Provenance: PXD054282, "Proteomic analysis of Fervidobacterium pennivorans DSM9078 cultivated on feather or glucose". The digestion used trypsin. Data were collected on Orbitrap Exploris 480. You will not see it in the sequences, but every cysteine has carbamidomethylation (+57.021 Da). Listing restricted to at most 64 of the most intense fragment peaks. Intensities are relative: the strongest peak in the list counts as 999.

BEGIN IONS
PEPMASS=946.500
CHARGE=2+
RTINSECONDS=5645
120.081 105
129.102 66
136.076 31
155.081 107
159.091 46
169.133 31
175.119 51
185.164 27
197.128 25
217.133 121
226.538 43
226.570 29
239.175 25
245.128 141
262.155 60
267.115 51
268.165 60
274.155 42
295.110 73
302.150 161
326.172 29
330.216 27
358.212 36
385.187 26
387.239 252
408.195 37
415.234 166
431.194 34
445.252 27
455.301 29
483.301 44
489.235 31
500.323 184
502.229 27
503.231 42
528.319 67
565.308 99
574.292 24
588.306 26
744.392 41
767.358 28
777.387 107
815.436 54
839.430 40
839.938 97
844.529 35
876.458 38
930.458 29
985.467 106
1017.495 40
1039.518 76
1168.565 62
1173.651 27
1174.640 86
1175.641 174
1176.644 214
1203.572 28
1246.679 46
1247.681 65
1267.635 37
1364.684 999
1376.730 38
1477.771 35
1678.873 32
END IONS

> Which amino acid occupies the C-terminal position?
Arginine, written R.

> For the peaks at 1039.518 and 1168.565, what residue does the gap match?
They sit 129.047 apart, and that matches glutamate (E) (residue mass 129.043).

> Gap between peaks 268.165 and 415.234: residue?
Taking the difference yields 147.069, in agreement with phenylalanine (F), residue mass 147.068.

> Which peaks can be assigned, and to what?
1364.684: y(11)
387.239: a(4)
500.323: a(5)
415.234: b(4)
302.150: internal GPF
777.387: y(6)
120.081: immonium F
565.308: y(4)
1039.518: y(8)
528.319: b(5)
1168.565: y(9)
268.165: b(3)
175.119: y(1)
876.458: y(7)
1267.635: y(10)
358.212: internal PFI
1477.771: y(12)
136.076: immonium Y
489.235: internal PVEY
326.172: internal PVE
588.306: internal PVEYV

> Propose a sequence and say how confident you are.
LGPFIPVEYVPDQYVR
Assignment confidence: 0.99